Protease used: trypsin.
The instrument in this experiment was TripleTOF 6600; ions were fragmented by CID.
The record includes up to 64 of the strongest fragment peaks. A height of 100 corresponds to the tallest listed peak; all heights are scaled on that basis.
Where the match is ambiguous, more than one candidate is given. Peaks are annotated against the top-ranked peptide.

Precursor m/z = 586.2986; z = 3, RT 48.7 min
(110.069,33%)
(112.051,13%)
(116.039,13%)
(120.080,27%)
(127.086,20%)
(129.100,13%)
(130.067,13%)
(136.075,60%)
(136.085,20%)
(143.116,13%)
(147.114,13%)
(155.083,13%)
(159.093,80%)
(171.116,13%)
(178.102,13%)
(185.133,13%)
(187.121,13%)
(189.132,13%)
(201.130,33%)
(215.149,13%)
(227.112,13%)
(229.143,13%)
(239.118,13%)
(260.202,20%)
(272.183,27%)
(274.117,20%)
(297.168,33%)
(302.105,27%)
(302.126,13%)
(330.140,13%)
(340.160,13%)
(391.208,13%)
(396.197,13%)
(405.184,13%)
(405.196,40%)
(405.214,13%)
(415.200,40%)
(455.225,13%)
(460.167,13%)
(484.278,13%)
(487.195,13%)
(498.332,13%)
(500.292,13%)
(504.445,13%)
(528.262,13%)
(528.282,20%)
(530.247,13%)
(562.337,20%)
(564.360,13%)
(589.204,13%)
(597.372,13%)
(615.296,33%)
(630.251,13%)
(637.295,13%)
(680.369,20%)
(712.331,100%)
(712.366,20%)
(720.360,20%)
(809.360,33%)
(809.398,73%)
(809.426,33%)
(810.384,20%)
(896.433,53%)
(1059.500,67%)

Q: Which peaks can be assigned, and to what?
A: 528.262 [y4]; 615.296 [y5 +S]; 712.331 [y6 +P]; 809.398 [y7 +P]; 405.196 [y7²⁺]; 896.433 [y8 +S]; 1059.500 [y9 +Y]; 530.247 [y9²⁺]; 415.200 [b3 +LDW]; 528.282 [b4 +L]; 396.197 [y7-H2O²⁺]; 680.369 [b6-H2O]; 201.130 [a2]; 500.292 [a4]; 143.116 [internal-LG-CO]; 171.116 [internal-LG]; 110.069 [immonium H]; 136.075 [immonium Y]; 159.093 [immonium W]

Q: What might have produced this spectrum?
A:
  LDWLGIYSPPSSEHR (99%)

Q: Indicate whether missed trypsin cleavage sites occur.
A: Missed sites: 0.